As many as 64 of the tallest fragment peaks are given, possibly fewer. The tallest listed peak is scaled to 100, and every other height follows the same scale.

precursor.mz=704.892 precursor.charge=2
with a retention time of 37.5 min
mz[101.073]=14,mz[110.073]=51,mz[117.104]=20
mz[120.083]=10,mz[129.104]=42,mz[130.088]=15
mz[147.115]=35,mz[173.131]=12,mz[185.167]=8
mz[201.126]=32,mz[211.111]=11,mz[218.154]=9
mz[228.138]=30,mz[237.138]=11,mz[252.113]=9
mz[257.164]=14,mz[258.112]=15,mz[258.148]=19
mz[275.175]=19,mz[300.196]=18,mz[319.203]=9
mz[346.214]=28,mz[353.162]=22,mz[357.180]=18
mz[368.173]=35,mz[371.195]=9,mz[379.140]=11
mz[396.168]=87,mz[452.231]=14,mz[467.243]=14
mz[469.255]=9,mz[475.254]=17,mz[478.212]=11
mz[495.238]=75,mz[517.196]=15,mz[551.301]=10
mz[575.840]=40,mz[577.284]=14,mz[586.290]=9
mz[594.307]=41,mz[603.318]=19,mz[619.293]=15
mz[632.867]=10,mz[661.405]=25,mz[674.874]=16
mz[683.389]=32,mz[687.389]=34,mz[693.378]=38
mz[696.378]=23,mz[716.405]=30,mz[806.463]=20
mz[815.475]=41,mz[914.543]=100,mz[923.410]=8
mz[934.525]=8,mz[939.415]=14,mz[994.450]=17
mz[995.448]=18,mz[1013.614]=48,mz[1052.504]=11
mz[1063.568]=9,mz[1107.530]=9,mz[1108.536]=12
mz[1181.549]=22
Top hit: [Carbamyl]-TNHVVVIQEAQK
Confidence: 90%
Modifications: carbamylation on the N-terminus
Chemical formula: C60H101N19O20
Monoisotopic mass: 1407.7470 Da
Matched intensity: 67%
Source protein: Alpha-ketoacid dehydrogenase subunit beta (pdhB, A0A1D2LSI4)
Annotated peaks: 914.543 y8 | 396.168 b3 | 495.238 b4 | 110.073 imm H | 1013.614 y9 | 129.104 y1-H2O | 815.475 y7 | 594.307 b5 | 575.840 y10++ | 693.378 b6 | 368.173 a3 | 147.115 y1 | 716.405 y6 | 346.214 y3 | 696.378 prec-NH3++ | 806.463 b7 | 275.175 y2 | 603.318 y5 | 258.148 y2-NH3 | 475.254 y4 | 258.112 internal-QE | 130.088 y1-NH3 | 257.164 y2-H2O | 467.243 a4 | 101.073 imm Q | 577.284 b5-NH3 | 478.212 b4-NH3 | 237.138 internal-HV | 379.140 b3-NH3 | 632.867 y11++ | 252.113 internal-NH | 586.290 y5-NH3 | 1063.568 b9 | 371.195 internal-IQE | 934.525 b8

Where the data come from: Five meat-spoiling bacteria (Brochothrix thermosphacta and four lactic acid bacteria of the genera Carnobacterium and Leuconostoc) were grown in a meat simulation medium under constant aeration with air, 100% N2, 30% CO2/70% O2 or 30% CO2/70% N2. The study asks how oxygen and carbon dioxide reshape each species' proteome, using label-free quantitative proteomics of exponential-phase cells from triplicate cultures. Sample details: material: bacterial cells; medium: meat simulation medium; time: exponential growth phase. Enzymatic digestion was performed using trypsin. Tandem mass spectra were obtained on Q Exactive HF-X by means of HCD fragmentation.